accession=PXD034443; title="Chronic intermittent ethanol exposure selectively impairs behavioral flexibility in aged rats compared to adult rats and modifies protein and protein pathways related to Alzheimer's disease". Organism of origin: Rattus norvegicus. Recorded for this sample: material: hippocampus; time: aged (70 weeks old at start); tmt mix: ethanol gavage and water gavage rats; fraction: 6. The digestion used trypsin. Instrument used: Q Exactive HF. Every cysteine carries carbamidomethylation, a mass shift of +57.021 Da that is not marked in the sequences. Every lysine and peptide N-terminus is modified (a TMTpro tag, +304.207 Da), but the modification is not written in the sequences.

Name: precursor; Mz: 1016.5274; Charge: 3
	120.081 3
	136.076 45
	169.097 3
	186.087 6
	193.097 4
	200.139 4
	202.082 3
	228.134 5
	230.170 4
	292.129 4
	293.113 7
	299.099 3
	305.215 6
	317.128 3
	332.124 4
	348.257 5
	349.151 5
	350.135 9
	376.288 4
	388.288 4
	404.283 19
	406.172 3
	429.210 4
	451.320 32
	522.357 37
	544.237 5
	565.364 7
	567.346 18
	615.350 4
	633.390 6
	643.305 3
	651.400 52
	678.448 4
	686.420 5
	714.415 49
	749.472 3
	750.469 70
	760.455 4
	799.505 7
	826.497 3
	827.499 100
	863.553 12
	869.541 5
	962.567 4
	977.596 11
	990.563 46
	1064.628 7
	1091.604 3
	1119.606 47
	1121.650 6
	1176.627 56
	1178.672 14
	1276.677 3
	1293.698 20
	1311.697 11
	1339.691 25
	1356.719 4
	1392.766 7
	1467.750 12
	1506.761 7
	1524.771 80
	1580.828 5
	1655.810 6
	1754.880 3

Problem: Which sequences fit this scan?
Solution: VYFIYEGYQGMVDGGSNIVEAK
Reliability: very strong

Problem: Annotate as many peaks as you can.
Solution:
- 120.081: imm. F
- 136.076: imm. Y
- 186.087: internal-QG
- 200.139: internal-NI-CO
- 202.082: internal-SN
- 228.134: internal-NI
- 292.129: internal-YQ
- 293.113: internal-YE
- 305.215: whole tag
- 317.128: internal-QGM
- 332.124: internal-YEG-H2O
- 349.151: internal-GYQ
- 350.135: internal-YEG
- 376.288: a_1
- 404.283: b_1
- 406.172: internal-GYQG
- 451.320: y_1
- 522.357: y_2
- 567.346: b_2
- 633.390: y_3-H2O
- 651.400: y_3
- 686.420: a_3
- 714.415: b_3
- 750.469: y_4
- 799.505: a_4
- 827.499: b_4
- 863.553: y_5
- 962.567: a_5
- 977.596: y_6
- 990.563: b_5
- 1064.628: y_7
- 1091.604: a_6
- 1119.606: b_6
- 1121.650: y_8
- 1176.627: b_7
- 1178.672: y_9
- 1276.677: y_10-NH3
- 1293.698: y_10
- 1311.697: a_8
- 1339.691: b_8
- 1392.766: y_11
- 1467.750: b_9
- 1506.761: b_10-H2O
- 1524.771: b_10
- 1580.828: y_13
- 1655.810: b_11
- 1754.880: b_12